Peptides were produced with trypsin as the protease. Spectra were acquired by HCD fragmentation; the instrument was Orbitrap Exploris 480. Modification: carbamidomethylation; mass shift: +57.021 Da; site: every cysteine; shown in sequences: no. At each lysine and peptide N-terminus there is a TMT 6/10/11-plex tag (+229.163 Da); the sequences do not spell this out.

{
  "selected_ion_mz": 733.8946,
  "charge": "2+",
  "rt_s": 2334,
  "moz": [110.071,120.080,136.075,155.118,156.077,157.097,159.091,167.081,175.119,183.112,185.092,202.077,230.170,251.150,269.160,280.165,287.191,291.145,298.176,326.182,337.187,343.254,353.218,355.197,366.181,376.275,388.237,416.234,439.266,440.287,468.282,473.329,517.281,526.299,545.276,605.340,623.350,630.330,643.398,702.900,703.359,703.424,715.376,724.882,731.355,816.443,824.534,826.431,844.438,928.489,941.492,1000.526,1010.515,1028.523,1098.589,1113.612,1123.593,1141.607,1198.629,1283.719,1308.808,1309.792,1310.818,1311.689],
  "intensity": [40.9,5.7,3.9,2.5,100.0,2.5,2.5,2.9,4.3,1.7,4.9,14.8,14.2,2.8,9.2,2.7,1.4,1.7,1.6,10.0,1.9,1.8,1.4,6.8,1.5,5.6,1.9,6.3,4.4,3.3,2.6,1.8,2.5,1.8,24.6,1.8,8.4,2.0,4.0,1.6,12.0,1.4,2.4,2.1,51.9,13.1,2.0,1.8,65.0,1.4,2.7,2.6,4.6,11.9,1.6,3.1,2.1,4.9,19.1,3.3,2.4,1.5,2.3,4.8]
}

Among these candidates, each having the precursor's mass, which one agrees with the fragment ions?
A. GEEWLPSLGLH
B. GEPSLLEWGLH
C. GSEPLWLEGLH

A fits best. b and y ions matched in the spectrum: 15 for A, 8 for B and 7 for C.

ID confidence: very strong
Fragment assignments: 156.077 is y1; 269.160 is y2; 326.182 is y3; 439.266 is y4; 526.299 is y5; 623.350 is y6; 287.191 is b1; 416.234 is b2; 545.276 is b3; 731.355 is b4; 844.438 is b5; 941.492 is b6; 1028.523 is b7; 1141.607 is b8; 1198.629 is b9; 251.150 is y2-H2O; 605.340 is y6-H2O; 826.431 is b5-H2O; 1010.515 is b7-H2O; 1123.593 is b8-H2O; 388.237 is a2; 517.281 is a3; 703.359 is a4; 816.443 is a5; 1000.526 is a7; 1113.612 is a8; 724.882 is precursor-H2O 2+; 157.097 is PS-CO internal; 167.081 is PS-H2O internal; 185.092 is PS internal; 280.165 is LPS-H2O internal; 298.176 is LPS internal; 355.197 is PSLG internal; 468.282 is PSLGL internal; 110.071 is immonium H; 159.091 is immonium W; 230.170 is tag ion